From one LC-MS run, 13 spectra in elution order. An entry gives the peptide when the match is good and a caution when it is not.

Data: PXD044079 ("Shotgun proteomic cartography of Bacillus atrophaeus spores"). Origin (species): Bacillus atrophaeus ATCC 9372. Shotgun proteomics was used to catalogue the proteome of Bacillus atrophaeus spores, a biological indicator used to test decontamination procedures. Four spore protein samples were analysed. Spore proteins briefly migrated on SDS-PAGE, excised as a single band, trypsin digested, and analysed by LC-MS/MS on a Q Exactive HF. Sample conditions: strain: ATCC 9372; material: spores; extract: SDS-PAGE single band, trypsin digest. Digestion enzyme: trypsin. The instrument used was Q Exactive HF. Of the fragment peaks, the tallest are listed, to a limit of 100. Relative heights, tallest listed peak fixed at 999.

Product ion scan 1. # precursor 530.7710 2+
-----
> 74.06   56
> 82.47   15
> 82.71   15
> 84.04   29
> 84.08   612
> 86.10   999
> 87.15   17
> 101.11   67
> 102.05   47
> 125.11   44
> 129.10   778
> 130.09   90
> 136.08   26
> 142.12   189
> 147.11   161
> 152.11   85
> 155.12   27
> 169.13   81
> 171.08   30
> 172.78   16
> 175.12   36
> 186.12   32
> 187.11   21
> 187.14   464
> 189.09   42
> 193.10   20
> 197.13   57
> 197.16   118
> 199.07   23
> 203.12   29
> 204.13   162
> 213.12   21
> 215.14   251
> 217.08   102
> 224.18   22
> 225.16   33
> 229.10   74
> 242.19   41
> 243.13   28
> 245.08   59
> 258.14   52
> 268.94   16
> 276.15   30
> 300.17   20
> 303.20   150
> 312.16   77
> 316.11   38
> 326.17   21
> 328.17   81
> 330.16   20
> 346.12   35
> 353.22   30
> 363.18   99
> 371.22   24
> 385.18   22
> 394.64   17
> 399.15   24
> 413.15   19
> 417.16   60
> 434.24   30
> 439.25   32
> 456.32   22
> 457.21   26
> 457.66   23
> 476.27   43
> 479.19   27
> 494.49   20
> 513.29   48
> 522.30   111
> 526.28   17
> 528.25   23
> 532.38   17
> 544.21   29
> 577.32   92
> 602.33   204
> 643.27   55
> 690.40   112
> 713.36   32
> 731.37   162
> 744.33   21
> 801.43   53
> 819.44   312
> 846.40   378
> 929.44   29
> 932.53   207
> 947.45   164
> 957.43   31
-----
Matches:
1) LTDEAPMVGK	0.99
Bond coverage: 8 of 9
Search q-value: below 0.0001
Source protein: DEAD-box ATP-dependent RNA helicase CshA (cshA, A0ABM5M4I0)
Position in protein: 434-443
Peak identities: 74.06 immonium T, 84.04 immonium E-H2O, 84.08 immonium K-NH3, 86.10 immonium L/I, 101.11 immonium K, 102.05 immonium E, 129.10 y1-H2O, 130.09 y1-NH3, 147.11 y1, 186.12 y2-H2O, 187.11 y2-NH3, 187.14 a2, 189.09 internal TD-CO, 197.13 b2-H2O, 199.07 internal TD-H2O, 204.13 y2, 215.14 b2, 217.08 internal TD, 229.10 internal PM, 245.08 internal DE, 303.20 y3, 312.16 b3-H2O, 316.11 internal DEA, 328.17 internal PMV, 346.12 internal TDE, 417.16 internal TDEA, 434.24 y4, 602.33 y6, 713.36 y7-H2O, 731.37 y7, 846.40 y8, 929.44 y9-H2O, 947.45 y9
Another precursor seems to contribute: KIEITLSEK [z=2] - 242.19 b2, 276.15 y2, 363.18 y3, 476.27 y4, 577.32 y5, 690.40 y6, 819.44 y7, 932.53 y8

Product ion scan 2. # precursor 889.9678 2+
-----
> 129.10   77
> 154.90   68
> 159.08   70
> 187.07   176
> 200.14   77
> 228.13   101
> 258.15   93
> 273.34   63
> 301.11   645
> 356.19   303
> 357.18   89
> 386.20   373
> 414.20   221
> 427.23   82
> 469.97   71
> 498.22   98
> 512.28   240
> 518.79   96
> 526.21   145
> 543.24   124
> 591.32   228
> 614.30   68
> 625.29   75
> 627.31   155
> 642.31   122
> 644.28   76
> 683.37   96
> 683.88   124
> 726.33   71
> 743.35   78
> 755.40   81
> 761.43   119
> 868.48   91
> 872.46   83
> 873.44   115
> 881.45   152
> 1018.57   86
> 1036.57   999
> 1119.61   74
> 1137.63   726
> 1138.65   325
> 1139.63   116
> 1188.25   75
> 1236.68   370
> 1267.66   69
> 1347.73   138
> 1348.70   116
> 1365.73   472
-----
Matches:
1) GENIEVTPALKDHVEK	0.99
Bond coverage: 10 of 15
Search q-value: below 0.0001
Source protein: Ribosome hibernation promoting factor (hpf, A0ABM5M1D2)
Position in protein: 7-22
Peak identities: 129.10 y1-H2O, 159.08 a2, 187.07 b2, 200.14 internal NI-CO, 228.13 internal NI, 258.15 y2-H2O, 301.11 b3, 357.18 internal ENI, 386.20 a4, 414.20 b4, 512.28 y4, 518.79 y9 2+, 526.21 b5-NH3, 543.24 b5, 625.29 b6-NH3, 627.31 y5, 642.31 b6, 683.37 y12 2+, 683.88 y12 2+ isotope, 726.33 b7-NH3, 743.35 b7, 755.40 y6, 868.48 y7, 881.45 precursor-NH3 2+, 1018.57 y9-H2O, 1036.57 y9, 1119.61 y10-H2O, 1137.63 y10, 1236.68 y11, 1267.66 b12, 1347.73 y12-H2O, 1348.70 y12-NH3, 1365.73 y12

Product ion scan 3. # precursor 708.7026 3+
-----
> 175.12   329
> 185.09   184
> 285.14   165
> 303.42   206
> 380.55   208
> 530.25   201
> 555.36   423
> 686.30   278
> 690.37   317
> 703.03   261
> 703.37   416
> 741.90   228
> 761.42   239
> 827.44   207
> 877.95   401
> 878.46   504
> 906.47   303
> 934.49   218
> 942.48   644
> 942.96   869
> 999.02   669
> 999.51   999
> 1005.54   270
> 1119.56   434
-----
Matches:
1) ELSRYEKVPSSSAESSVIR	0.90
Bond coverage: 5 of 18
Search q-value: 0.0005
Source protein: Lon protease (lon, A0ABM5LZH6)
Position in protein: 272-290
Peak identities: 175.12 y1, 690.37 y6, 703.03 precursor-NH3 3+, 703.37 precursor-NH3 3+ isotope, 761.42 y7, 906.47 b7, 1005.54 b8, 1119.56 y11

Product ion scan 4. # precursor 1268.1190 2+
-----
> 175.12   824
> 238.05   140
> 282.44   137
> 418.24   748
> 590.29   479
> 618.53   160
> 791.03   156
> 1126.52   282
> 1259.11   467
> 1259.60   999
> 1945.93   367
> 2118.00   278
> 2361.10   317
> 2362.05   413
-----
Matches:
1) ALVPSGASTGEYEAVELRDGDKDR	0.60
Peak identities: 175.12 y1, 418.24 y3, 590.29 y5, 1126.52 y21 2+, 1259.11 precursor-H2O 2+, 1259.60 precursor-NH3 2+, 1945.93 b19, 2118.00 b21, 2361.10 b23

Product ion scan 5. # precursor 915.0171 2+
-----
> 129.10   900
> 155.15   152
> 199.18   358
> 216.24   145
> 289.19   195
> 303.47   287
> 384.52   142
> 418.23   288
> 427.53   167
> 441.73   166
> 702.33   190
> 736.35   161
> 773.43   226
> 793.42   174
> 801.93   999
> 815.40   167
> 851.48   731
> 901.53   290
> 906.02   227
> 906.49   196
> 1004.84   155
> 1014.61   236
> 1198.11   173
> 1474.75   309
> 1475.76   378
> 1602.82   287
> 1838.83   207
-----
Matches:
1) LIKSDEEIKILEEAAK	0.90
Bond coverage: 7 of 15
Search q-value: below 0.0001
Source protein: Aminopeptidase (BATR1942_10545, A0ABM5LYU6)
Position in protein: 126-141
Peak identities: 129.10 y1-H2O, 199.18 a2, 289.19 y3, 418.23 y4, 773.43 y7, 793.42 y14-NH3 2+, 801.93 y14 2+, 815.40 b7, 901.53 y8, 906.02 precursor-H2O 2+, 906.49 precursor-NH3 2+, 1014.61 y9, 1474.75 y13, 1475.76 y13 isotope, 1602.82 y14

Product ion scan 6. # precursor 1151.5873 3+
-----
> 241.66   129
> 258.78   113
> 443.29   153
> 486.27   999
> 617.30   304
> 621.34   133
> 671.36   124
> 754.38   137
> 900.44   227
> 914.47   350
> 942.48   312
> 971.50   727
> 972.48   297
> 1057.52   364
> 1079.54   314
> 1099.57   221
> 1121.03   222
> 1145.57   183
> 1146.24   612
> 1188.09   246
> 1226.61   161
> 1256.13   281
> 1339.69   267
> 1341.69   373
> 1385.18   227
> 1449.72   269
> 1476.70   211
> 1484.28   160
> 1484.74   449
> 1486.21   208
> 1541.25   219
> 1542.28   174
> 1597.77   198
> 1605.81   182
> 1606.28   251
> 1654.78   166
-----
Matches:
1) NKELAESGIHFIGTGVSGGEEGALKGPSIMPGGQK	0.90
Bond coverage: 14 of 34
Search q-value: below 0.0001
Source protein: 6-phosphogluconate dehydrogenase, decarboxylating (BATR1942_10240, A0ABN3ZBJ5)
Position in protein: 112-146
Peak identities: 486.27 y5, 617.30 y6, 754.38 b7-H2O, 900.44 y19 2+, 914.47 y9, 942.48 b9, 971.50 y10, 1057.52 y23 2+, 1079.54 b10, 1099.57 y11, 1121.03 b23 2+, 1145.57 precursor-H2O 3+, 1226.61 b11, 1256.13 y26 2+, 1339.69 b12, 1484.74 y31 2+, 1541.25 y32 2+, 1605.81 y33 2+

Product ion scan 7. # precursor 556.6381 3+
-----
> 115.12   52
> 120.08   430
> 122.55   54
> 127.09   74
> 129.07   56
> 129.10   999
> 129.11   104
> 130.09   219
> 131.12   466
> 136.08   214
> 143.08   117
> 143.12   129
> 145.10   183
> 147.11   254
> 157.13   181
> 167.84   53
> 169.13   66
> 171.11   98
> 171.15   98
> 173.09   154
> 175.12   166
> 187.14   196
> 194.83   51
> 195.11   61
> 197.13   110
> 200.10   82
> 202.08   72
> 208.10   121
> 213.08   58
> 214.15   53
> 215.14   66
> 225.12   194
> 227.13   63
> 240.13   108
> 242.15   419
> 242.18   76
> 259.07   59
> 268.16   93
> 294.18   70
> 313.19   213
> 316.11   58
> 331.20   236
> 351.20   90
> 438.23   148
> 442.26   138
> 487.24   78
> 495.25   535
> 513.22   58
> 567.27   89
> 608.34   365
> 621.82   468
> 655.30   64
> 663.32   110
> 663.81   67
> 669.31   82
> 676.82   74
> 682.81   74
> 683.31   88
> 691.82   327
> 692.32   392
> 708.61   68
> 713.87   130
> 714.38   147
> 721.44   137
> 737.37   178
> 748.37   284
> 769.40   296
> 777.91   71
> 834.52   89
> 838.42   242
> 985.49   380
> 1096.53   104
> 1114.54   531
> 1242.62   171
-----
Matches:
1) LQAIKEFTELGSGFK	0.99
Bond coverage: 14 of 14
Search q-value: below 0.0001
Source protein: Transcription-repair-coupling factor (mfd, A0ABN3ZH94)
Position in protein: 953-967
Peak identities: 120.08 immonium F, 129.10 y1-H2O, 130.09 y1-NH3, 143.12 internal LG-CO, 147.11 y1, 171.11 internal LG, 202.08 internal GSG, 214.15 a2, 225.12 b2-NH3, 242.15 b2, 294.18 y2, 313.19 b3, 351.20 y3, 438.23 y4, 442.26 internal AIKE, 495.25 y5, 608.34 y6, 621.82 y11 2+, 713.87 y13 2+, 737.37 y7, 769.40 y14-NH3 2+, 777.91 y14 2+, 838.42 y8, 985.49 y9, 1096.53 y10-H2O, 1114.54 y10, 1242.62 y11

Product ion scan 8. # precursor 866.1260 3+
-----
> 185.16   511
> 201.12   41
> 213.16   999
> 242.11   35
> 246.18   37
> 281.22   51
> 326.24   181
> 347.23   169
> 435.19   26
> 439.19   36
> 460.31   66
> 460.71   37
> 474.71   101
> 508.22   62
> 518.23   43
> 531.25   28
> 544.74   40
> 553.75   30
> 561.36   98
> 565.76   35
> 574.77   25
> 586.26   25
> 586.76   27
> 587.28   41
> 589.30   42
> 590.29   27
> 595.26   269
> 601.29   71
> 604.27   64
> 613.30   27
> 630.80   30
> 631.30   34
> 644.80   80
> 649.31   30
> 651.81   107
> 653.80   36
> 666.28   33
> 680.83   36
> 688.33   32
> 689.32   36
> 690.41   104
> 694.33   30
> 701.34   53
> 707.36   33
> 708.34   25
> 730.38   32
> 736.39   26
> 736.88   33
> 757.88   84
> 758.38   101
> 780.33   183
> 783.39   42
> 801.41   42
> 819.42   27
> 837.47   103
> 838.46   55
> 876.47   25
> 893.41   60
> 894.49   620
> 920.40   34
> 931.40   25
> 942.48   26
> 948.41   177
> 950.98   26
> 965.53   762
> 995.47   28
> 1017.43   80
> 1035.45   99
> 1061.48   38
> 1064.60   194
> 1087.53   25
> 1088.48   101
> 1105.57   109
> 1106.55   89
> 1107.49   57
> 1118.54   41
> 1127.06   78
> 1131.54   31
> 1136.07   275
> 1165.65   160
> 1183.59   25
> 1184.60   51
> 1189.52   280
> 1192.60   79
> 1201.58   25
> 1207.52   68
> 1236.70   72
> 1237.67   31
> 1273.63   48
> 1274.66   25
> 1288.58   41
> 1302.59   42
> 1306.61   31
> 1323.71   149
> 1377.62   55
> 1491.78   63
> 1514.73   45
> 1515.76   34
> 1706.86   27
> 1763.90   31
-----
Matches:
1) VIIPDSAHGTNPASATVAGFETITVK	0.99
Bond coverage: 18 of 25
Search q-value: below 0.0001
Source protein: Probable glycine dehydrogenase (decarboxylating) subunit 2 (gcvPB, A0ABM5LYY3)
Position in protein: 166-191
Peak identities: 185.16 a2, 201.12 internal TV, 213.16 b2, 246.18 y2, 326.24 b3, 347.23 y3, 435.19 internal GFET, 460.31 y4, 508.22 internal PDSAH, 561.36 y5, 690.41 y6, 707.36 b15-H2O 2+, 757.88 b16-H2O 2+, 758.38 b16-NH3 2+, 837.47 y7, 876.47 y8-H2O, 894.49 y8, 942.48 y19-NH3 2+, 950.98 y19 2+, 965.53 y9, 1064.60 y10, 1087.53 y22 2+, 1105.57 b11, 1127.06 y23-H2O 2+, 1136.07 y23 2+, 1165.65 y11, 1183.59 y24-H2O 2+, 1184.60 b12-H2O, 1192.60 y24 2+, 1236.70 y12, 1273.63 b13, 1323.71 y13, 1491.78 y15, 1515.76 b16-NH3, 1763.90 y18

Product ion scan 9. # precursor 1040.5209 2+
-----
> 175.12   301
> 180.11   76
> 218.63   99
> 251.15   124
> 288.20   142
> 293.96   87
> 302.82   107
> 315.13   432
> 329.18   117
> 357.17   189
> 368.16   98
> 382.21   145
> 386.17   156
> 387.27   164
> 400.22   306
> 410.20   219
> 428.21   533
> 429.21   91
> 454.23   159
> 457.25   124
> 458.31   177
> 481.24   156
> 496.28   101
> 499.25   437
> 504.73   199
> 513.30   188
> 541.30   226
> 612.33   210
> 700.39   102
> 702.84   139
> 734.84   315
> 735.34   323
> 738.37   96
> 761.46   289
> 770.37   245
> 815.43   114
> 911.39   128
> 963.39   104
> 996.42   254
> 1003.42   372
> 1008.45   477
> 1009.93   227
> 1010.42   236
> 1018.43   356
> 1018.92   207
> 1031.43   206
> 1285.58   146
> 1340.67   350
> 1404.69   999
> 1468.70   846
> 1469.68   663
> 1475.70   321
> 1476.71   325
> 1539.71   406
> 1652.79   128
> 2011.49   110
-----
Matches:
1) AGADIIAPSNM(ox)M(ox)DGFVAVIR	0.90
Bond coverage: 9 of 19
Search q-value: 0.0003
Source protein: Delta-aminolevulinic acid dehydratase (BATR1942_11835, A0ABN3ZBG2)
Position in protein: 157-176
Peak identities: 175.12 y1, 288.20 y2, 315.13 b4, 357.17 internal GADI, 387.27 y3, 400.22 a5, 410.20 b5-H2O, 428.21 b5, 458.31 y4, 513.30 a6, 541.30 b6, 612.33 b7, 734.84 y13 2+, 735.34 y13 2+ isotope, 761.46 y7, 770.37 y14 2+, 1404.69 y13-CH4SO, 1468.70 y13, 1539.71 y14, 1652.79 y15

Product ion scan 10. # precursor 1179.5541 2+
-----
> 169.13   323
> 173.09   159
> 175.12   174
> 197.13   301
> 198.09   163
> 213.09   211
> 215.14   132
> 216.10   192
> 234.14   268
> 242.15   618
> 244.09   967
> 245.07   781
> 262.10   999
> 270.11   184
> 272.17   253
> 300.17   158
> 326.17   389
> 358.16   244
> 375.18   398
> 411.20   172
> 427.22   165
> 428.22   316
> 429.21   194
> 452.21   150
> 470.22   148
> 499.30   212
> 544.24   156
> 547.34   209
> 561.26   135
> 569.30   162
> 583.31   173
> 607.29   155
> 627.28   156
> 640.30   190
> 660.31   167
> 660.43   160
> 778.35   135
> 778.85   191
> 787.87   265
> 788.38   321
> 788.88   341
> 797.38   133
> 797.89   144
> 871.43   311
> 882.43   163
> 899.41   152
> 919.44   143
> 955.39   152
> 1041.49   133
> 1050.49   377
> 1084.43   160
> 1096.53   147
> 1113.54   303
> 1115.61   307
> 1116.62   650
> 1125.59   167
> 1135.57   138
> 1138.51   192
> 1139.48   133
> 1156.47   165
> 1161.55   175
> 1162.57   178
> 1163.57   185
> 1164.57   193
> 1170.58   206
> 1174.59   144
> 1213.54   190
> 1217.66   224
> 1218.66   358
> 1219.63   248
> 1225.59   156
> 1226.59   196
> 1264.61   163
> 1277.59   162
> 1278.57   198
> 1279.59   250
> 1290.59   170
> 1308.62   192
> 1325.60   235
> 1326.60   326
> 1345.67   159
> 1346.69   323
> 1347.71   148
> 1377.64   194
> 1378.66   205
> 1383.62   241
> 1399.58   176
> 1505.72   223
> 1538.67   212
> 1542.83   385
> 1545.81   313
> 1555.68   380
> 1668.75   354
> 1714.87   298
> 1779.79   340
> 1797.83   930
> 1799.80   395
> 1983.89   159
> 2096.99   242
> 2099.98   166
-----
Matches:
1) ETLGSLLNMHETGGDIEWLQD	0.90
Bond coverage: 10 of 20
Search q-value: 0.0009
Source protein: Acetyl-coenzyme A carboxylase carboxyl transferase subunit beta (accD, A0ABM5LZR9)
Position in protein: 270-290
Peak identities: 198.09 internal TGG-H2O, 213.09 b2-H2O, 216.10 internal TGG, 244.09 y2-H2O, 245.07 y2-NH3, 262.10 y2, 326.17 b3-H2O, 358.16 y3-NH3, 375.18 y3, 428.22 internal WLQ, 470.22 b5-H2O, 544.24 y4-NH3, 561.26 y4, 583.31 b6-H2O, 778.35 b15 2+, 778.85 b15 2+ isotope, 899.41 b17 2+, 1096.53 b10, 1225.59 b11, 1226.59 b11 isotope, 1308.62 b12-H2O, 1326.60 b12, 1383.62 b13, 1399.58 y12, 1538.67 b15-NH3, 1555.68 b15, 1668.75 b16, 1779.79 b17-H2O, 1797.83 b17, 1983.89 b18, 2096.99 b19

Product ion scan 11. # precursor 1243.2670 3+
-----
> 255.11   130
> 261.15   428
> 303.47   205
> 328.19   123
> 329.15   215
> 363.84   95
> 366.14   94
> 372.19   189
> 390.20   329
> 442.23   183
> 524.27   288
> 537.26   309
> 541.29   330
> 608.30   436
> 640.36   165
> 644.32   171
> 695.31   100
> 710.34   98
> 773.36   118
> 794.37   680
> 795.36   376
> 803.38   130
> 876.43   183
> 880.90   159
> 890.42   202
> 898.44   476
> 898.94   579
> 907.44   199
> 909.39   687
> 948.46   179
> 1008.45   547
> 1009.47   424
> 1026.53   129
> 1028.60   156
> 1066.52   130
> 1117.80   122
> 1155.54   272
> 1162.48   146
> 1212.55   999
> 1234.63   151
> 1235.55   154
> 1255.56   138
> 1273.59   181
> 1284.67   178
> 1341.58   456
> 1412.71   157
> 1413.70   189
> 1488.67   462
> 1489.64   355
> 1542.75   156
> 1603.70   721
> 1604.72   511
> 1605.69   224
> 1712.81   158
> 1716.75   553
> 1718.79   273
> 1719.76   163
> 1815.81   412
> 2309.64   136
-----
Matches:
1) QAELVVKEEGTVEEGNTVVLDFEGFVDGEAFEGGK	0.99
Bond coverage: 22 of 34
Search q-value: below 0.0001
Source protein: Trigger factor (tig, A0ABM5LZT8)
Position in protein: 149-183
Peak identities: 261.15 y3, 329.15 b3, 372.19 y4-H2O, 390.20 y4, 442.23 b4, 524.27 b5-NH3, 537.26 y5, 541.29 b5, 608.30 y6, 640.36 b6, 794.37 y8, 898.44 b17-H2O 2+, 898.94 b17-NH3 2+, 907.44 b17 2+, 909.39 y9, 948.46 b18-NH3 2+, 1008.45 y10, 1026.53 b9, 1066.52 b10-NH3, 1155.54 y11, 1212.55 y12, 1341.58 y13, 1412.71 b13, 1413.70 b13 isotope, 1488.67 y14, 1603.70 y15, 1712.81 b16, 1716.75 y16, 1815.81 y17

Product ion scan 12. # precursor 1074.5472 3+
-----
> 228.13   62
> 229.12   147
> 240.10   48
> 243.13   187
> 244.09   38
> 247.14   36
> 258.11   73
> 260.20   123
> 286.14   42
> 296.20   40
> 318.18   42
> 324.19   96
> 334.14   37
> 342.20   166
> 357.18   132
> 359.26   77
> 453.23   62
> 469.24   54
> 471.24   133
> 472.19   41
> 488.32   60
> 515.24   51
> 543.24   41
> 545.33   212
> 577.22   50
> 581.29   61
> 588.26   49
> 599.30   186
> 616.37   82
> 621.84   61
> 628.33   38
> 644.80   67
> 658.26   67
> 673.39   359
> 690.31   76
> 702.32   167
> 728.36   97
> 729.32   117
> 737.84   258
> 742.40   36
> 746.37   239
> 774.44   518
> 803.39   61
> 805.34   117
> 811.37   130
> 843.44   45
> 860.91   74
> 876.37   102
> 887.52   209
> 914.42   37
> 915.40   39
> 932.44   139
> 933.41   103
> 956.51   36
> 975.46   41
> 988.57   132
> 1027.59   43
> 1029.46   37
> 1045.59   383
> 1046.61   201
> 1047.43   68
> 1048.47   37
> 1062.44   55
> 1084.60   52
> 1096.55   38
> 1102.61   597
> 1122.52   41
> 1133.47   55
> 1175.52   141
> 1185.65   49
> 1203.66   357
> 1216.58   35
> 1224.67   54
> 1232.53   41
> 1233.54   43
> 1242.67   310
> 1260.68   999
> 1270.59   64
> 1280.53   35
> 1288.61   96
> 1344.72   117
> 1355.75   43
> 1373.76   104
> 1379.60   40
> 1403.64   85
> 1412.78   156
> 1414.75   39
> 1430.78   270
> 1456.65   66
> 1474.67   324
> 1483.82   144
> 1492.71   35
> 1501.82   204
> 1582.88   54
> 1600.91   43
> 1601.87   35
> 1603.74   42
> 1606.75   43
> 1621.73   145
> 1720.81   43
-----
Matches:
1) EIVEQFGEDQLDAFVAGIGTGGTITGAGEVLK	0.99
Bond coverage: 27 of 31
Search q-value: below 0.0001
Source protein: Cysteine synthase (BATR1942_18975, A0ABN3ZKM5)
Position in protein: 161-192
Peak identities: 228.13 internal VAG, 229.12 internal VE, 240.10 internal EQ-H2O, 243.13 b2, 244.09 internal DQ, 247.14 internal FV, 258.11 internal EQ, 260.20 y2, 286.14 internal GEV, 318.18 internal AFV, 324.19 b3-H2O, 334.14 internal FGE, 342.20 b3, 357.18 internal VEQ, 359.26 y3, 453.23 b4-H2O, 471.24 b4, 545.33 y5, 581.29 b5-H2O, 599.30 b5, 616.37 y6, 621.84 y14-H2O 2+, 673.39 y7, 728.36 b6-H2O, 746.37 b6, 774.44 y8, 803.39 b7, 887.52 y9, 914.42 b8-H2O, 915.40 b8-NH3, 932.44 b8, 988.57 y10, 1027.59 y11-H2O, 1029.46 b9-H2O, 1045.59 y11, 1084.60 y12-H2O, 1102.61 y12, 1175.52 b10, 1185.65 y13-H2O, 1203.66 y13, 1242.67 y14-H2O, 1260.68 y14, 1270.59 b11-H2O, 1288.61 b11, 1355.75 y15-H2O, 1373.76 y15, 1403.64 b12, 1412.78 y16-H2O, 1430.78 y16, 1456.65 b13-H2O, 1474.67 b13, 1483.82 y17-H2O, 1501.82 y17, 1582.88 y18-H2O, 1603.74 b14-H2O, 1621.73 b14, 1720.81 b15

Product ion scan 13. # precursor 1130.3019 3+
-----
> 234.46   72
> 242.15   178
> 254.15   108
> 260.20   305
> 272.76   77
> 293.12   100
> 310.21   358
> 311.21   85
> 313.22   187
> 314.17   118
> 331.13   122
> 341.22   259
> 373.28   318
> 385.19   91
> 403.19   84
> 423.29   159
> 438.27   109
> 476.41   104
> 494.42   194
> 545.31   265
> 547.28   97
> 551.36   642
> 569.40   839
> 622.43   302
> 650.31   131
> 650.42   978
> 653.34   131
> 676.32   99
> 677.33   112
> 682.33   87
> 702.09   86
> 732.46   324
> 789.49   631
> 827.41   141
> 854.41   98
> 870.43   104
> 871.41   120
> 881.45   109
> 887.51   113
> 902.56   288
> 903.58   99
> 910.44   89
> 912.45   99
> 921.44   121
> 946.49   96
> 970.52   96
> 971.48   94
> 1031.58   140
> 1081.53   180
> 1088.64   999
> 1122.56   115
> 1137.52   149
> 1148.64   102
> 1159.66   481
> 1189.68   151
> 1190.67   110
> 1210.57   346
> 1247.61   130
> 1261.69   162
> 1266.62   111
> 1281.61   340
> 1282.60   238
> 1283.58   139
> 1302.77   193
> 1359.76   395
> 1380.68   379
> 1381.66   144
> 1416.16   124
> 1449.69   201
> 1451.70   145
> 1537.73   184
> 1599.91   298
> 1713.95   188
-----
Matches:
1) LAGVPIVPGSQGIINNAEEAVSLAGEIGYPVIIK	0.90
Bond coverage: 16 of 33
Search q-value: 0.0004
Source protein: Biotin carboxylase (BATR1942_10485, A0ABN3ZAQ7)
Position in protein: 125-158
Peak identities: 242.15 b3, 254.15 internal GVP, 260.20 y2, 310.21 internal VPI, 313.22 a4, 341.22 b4, 373.28 y3, 423.29 internal PVII, 438.27 b5, 551.36 b6, 569.40 y5, 622.43 a7, 650.42 b7, 732.46 y6, 789.49 y7, 902.56 y8, 1088.64 y10, 1148.64 y22-NH3 2+, 1159.66 y11, 1189.68 b13, 1302.77 b14, 1359.76 y13, 1713.95 b18-NH3